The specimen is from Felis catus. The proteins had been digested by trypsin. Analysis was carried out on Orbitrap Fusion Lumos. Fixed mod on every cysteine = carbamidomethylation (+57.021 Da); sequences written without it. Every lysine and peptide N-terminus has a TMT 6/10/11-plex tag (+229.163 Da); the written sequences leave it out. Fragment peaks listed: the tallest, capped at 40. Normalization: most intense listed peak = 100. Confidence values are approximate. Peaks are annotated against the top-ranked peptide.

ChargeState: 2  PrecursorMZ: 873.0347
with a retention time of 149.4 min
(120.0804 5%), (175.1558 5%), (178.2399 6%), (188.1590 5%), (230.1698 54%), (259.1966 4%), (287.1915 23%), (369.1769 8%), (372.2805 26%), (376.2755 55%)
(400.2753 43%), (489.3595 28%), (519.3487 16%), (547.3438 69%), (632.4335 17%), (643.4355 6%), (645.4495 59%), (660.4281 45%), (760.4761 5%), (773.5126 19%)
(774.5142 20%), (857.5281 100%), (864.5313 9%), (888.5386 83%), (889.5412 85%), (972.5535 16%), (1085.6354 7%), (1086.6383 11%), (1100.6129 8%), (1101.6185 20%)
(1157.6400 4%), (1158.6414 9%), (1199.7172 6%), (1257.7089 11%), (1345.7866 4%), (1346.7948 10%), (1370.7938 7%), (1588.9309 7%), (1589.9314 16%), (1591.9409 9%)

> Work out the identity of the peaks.
376.2755 → y1
489.3595 → y2
645.4495 → y4
760.4761 → y5
857.5281 → y6
972.5535 → y7
1085.6354 → y8
1345.7866 → y10
287.1915 → b1
400.2753 → b2
547.3438 → b3
660.4281 → b4
773.5126 → b5
888.5386 → b6
1100.6129 → b8
1157.6400 → b9
259.1966 → a1
372.2805 → a2
519.3487 → a3
632.4335 → a4
369.1769 → int(PN[+0.9840]GV)
120.0804 → imm F
230.1698 → whole tag
889.5412 → b6 13C

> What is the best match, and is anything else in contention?
GLFIIDPN[+0.9840]GVIK, probability 99%

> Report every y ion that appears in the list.
y1, y2, y4, y5, y6, y7, y8 and y10.

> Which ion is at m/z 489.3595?
m/z 489.3595 is labelled y2, which refers to the last 2 residues (IK), charge 1+.